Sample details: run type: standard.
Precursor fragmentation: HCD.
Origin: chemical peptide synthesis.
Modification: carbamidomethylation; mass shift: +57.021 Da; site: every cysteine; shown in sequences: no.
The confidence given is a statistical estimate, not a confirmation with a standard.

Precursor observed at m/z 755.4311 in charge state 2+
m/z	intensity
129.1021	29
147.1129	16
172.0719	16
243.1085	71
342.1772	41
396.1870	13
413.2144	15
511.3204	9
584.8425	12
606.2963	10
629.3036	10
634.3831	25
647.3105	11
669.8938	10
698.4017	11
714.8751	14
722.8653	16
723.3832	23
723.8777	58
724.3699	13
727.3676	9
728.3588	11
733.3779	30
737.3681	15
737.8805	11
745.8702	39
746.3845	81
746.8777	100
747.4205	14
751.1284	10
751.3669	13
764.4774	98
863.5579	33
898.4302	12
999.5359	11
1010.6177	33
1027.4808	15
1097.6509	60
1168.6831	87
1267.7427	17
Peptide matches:
* NGAVASFVPRPGPLK: 0.99
PTMs: none
Chemical formula: C69H112N20O18
Theoretical neutral mass: 1508.8463 Da
Share of listed intensity explained: 64%
Cleavages seen: 10 of 14
Neutral mass: 1508.848 Da
Labelled peaks:
129.1021  y1-H2O
147.1129  y1
172.0719  b2
243.1085  b3
342.1772  b4
396.1870  b5-NH3
413.2144  b5
511.3204  y5
584.8425  y11++
629.3036  b7-H2O
634.3831  y12++
647.3105  b7
669.8938  y13++
698.4017  y14++
728.3588  b8-H2O
746.3845  b8
764.4774  y7
863.5579  y8
999.5359  b10
1010.6177  y9
1097.6509  y10
1168.6831  y11
1267.7427  y12